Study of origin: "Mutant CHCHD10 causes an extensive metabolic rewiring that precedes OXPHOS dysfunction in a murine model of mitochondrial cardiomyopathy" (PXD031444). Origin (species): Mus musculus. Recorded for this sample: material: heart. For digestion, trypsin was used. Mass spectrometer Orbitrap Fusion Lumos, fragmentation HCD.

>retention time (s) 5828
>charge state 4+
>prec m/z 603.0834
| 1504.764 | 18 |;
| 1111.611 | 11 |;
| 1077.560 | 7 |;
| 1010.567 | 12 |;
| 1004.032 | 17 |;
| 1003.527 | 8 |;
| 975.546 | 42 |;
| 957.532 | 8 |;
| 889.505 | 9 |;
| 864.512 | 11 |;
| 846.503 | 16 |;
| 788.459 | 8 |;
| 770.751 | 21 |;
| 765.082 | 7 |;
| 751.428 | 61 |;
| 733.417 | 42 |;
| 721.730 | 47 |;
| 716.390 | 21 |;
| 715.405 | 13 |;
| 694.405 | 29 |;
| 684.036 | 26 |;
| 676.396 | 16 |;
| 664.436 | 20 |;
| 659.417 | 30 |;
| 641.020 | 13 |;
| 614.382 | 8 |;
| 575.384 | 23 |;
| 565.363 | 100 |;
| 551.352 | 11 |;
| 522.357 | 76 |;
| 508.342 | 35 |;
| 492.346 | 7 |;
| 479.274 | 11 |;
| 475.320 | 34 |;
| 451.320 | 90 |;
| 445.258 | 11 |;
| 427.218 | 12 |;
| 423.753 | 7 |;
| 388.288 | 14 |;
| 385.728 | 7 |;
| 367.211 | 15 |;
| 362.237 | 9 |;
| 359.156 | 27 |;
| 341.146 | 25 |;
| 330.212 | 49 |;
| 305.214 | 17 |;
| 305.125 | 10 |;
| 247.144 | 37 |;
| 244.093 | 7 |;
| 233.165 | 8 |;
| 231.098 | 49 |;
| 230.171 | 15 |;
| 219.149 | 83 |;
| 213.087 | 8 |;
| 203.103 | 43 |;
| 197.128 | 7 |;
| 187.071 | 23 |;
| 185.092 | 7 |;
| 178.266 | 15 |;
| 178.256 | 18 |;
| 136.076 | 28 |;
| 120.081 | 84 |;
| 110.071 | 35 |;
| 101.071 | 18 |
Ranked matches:
1. VFLENVIRDAVTYTEHAK(+304.21), probability 0.99
Calculated monoisotopic mass: 2408.3024 Da
Error: +0.8 ppm
Explained intensity: 50%
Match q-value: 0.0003
Observed mass: 2408.304 Da
Residues whose order the peaks leave open: N5-Y13
Peak annotations: y1 (451.320), y2 (522.357), y3 (659.417), y3 2+ (330.212), y4 (788.459), y5 (889.505), y5 2+ (445.258), y14 3+ (641.020), y15 3+ (684.036), y16 3+ (721.730), y17 3+ (770.751), b2 (247.144), y4-H2O 2+ (385.728), a2 (219.149), int. DA (187.071), int. TE-CO (203.103), int. TE-H2O (213.087), int. TE (231.098), int. EN (244.093), imm. H (110.071), imm. F (120.081), imm. Y (136.076), tag ion (305.214)